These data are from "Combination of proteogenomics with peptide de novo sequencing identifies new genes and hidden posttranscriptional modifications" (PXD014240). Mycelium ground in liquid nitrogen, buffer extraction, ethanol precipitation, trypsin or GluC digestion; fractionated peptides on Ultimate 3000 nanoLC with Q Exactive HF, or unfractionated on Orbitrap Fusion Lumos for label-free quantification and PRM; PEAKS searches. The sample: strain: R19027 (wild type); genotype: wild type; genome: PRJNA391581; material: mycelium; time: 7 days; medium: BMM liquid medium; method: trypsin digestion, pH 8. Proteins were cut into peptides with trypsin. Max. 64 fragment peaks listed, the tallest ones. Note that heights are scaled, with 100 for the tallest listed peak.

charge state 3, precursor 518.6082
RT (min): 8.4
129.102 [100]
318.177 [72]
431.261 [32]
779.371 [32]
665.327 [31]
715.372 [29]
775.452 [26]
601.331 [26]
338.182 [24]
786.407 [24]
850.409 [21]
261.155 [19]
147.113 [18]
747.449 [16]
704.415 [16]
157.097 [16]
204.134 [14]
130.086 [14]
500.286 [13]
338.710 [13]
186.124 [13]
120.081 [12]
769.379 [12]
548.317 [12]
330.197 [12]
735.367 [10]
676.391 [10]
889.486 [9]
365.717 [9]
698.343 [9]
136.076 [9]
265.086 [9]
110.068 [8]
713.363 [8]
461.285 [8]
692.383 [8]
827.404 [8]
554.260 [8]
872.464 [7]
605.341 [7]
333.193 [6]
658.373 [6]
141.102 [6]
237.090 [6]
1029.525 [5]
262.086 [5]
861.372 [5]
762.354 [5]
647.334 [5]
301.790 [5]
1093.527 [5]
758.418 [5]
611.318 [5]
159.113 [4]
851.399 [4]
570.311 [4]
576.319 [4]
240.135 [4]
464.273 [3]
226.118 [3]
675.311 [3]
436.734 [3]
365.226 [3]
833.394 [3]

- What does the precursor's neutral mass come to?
  Subtract 1.00728 from the m/z and multiply the result by 3: 1552.803 Da.

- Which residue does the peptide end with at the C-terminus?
  Lysine [K].

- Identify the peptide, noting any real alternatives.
  KGFKGSVANM(+15.99)SLGGGK
Confidence in the match: 99%
Not ruled out: none found

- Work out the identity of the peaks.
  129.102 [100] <y1-18>
318.177 [72] <y4>
431.261 [32] <y5>
779.371 [32] <y8>
665.327 [31] <y7>
715.372 [29] <y8-64>
775.452 [26] <b8>
601.331 [26] <y7-64>
338.182 [24] <?>
786.407 [24] <y9-64>
850.409 [21] <y9>
261.155 [19] <y3>
147.113 [18] <y1>
747.449 [16] <a8>
704.415 [16] <b7>
157.097 [16] <?>
204.134 [14] <y2>
130.086 [14] <y1-17>
500.286 [13] <y6-18>
338.710 [13] <?>
186.124 [13] <b2>
120.081 [12] <imm F>
769.379 [12] <?>
548.317 [12] <?>
330.197 [12] <?>
735.367 [10] <?>
676.391 [10] <?>
889.486 [9] <b9>
365.717 [9] <?>
698.343 [9] <?>
136.076 [9] <?>
265.086 [9] <?>
110.068 [8] <?>
713.363 [8] <y15^2>
461.285 [8] <b4>
692.383 [8] <?>
827.404 [8] <?>
554.260 [8] <?>
872.464 [7] <b9-17>
605.341 [7] <b6>
333.193 [6] <b3>
658.373 [6] <?>
141.102 [6] <?>
237.090 [6] <?>
1029.525 [5] <?>
262.086 [5] <int NM(+15.99)>
861.372 [5] <?>
762.354 [5] <?>
647.334 [5] <b13^2>
301.790 [5] <?>
1093.527 [5] <y12>
758.418 [5] <b8-17>
611.318 [5] <y13^2>
159.113 [4] <?>
851.399 [4] <?>
570.311 [4] <?>
576.319 [4] <?>
240.135 [4] <?>
464.273 [3] <?>
226.118 [3] <?>
675.311 [3] <?>
436.734 [3] <b9-17^2>
365.226 [3] <?>
833.394 [3] <?>